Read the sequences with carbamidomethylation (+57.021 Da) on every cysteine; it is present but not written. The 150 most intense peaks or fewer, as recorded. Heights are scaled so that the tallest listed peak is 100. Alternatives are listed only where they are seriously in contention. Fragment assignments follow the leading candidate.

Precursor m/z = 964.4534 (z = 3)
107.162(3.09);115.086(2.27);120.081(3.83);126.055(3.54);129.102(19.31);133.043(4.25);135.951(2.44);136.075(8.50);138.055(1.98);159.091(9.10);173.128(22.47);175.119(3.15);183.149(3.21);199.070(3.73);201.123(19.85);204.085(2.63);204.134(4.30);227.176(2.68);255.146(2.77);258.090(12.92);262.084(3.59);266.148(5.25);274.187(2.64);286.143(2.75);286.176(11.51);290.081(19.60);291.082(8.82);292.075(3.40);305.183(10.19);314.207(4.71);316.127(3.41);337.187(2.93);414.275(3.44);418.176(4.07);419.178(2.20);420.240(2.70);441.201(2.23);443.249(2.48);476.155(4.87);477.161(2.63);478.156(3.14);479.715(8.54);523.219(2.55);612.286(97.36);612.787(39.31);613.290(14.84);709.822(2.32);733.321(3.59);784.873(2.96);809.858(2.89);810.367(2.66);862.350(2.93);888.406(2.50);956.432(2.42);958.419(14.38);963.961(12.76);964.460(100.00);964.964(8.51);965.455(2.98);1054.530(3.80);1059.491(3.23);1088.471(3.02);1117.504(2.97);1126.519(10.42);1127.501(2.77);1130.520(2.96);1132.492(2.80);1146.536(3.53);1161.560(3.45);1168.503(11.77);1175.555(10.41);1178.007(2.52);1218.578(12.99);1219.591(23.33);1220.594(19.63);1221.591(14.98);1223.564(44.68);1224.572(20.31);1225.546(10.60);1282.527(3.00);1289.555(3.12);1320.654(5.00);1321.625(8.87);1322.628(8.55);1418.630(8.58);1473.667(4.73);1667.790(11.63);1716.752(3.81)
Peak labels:
- 133.043: C(cam) immonium
- 173.128: a2
- 201.123: b2
- 286.176: y3
- 314.207: b3
- 414.275: y4
- 443.249: b4
- 523.219: b9-NH3++
- 709.822: y13++
- 888.406: y8
- 1059.491: b19++
- 1161.560: y11
- 1175.555: b10
- 1289.555: y23++
- 1418.630: y13
- 1473.667: b13
- 1716.752: y16
Suggested sequence: SLLESEDCKLPSNPCATTNACEKPIG
Conf.: fairly high
Next best: none
Modifications: only the fixed ones
Elemental formula: C118H195N33O45S3
Calculated mass: 2890.3147 Da
Mass error: +8.2 ppm
Protein match: Keratin, type I cuticular Ha3-II (KRT33B, Q14525)
Position in protein: 358-383
Protein's organism: Homo sapiens
Precursor neutral mass: 2890.338 Da
Termini: one end was not made by the enzyme
Order not fixed by the main ion series: S1-L2, S5-L10, P11-N13, P14-C15, A16-T18, A20-E22, P24-G26

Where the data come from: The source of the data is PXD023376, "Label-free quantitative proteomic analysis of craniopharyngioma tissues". The sample is from Homo sapiens. Label-free proteomic comparison of the two craniopharyngioma subtypes, adamantinomatous (ACP) and papillary (PCP), using frozen tumor tissue. Six ACP and six PCP tumors were each analysed by single-run LC-MS/MS to find subtype-associated protein changes. Conditions of this sample: material: tumor tissue; clinical group: adamantinomatous craniopharyngioma. Enzyme used for proteolysis: trypsin. Instrument: Q Exactive Plus; fragmentation: HCD.